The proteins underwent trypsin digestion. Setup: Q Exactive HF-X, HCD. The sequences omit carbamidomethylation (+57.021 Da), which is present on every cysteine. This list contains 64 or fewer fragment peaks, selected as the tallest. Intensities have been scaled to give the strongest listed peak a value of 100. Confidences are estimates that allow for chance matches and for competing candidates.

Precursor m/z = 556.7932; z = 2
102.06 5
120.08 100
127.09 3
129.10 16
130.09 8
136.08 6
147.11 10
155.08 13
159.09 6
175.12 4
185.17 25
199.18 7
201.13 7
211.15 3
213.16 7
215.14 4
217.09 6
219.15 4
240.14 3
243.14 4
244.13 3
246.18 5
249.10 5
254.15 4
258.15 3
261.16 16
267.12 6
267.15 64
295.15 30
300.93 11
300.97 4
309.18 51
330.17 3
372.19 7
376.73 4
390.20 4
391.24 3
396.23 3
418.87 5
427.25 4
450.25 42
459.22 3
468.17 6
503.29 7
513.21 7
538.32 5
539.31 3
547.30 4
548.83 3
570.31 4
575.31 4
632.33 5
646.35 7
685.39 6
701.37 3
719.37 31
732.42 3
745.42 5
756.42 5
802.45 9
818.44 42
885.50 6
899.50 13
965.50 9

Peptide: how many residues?
9 residues.

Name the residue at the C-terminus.
Lysine (K)

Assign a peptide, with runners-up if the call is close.
1) FFVSELENK 0.99

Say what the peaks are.
120.08 Imm-F | 267.15 a2 | 818.44 y7 | 719.37 y6 | 295.15 b2 | 129.10 y1-H2O | 261.16 y2 | 147.11 y1 | 965.50 y8 | 130.09 y1-NH3 | 372.19 y3-H2O | 503.29 y4 | 102.06 Imm-E | 632.33 y5 | 390.20 y3 | 243.14 int(EL) | 215.14 int(EL-CO) | 244.13 y2-NH3 | 330.17 int(SEL)

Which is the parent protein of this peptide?
Bacterial mobilisation protein (MobC) (BN424_pb0004, A0A1Z5AXF1, Carnobacterium maltaromaticum), residues 15 to 23.

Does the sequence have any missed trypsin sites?
Zero missed sites.

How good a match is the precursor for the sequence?
Using the theoretical m/z of 556.7848, one obtains an error of +15.2 ppm.

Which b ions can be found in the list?
b2.